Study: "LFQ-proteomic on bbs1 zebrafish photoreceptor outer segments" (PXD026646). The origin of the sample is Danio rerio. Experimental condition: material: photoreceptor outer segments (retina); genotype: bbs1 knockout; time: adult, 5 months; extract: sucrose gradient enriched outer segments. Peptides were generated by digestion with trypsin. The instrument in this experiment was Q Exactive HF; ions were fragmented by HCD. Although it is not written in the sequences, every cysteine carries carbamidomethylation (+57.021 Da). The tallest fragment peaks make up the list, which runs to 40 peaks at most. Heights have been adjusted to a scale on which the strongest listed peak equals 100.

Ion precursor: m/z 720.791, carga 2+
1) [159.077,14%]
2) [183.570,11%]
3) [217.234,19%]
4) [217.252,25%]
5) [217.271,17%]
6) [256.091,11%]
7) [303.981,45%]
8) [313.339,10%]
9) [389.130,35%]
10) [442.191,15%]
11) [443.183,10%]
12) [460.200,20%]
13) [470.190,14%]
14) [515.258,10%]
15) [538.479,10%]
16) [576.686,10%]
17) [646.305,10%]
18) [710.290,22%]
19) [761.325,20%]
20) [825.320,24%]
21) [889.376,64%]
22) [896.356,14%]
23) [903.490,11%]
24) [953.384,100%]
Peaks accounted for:
ion	m/z
b2+	159.08
b3-H2O+	256.09
b4+	389.13
b5-H2O+	470.19
y4-CH4SO+	515.26
y5+	710.29
y6-CH4SO+	761.33
y6+	825.32
y8-CH4SO+	889.38
y7+	896.36
y8+	953.38
Candidate sequences:
* GTDDVGADMQEM(ox)R, low
* GTDDVGADM(ox)QEMR, low
Too few site-determining ions to place the modification firmly.
Species: Danio rerio; Observed mass: 1439.567 Da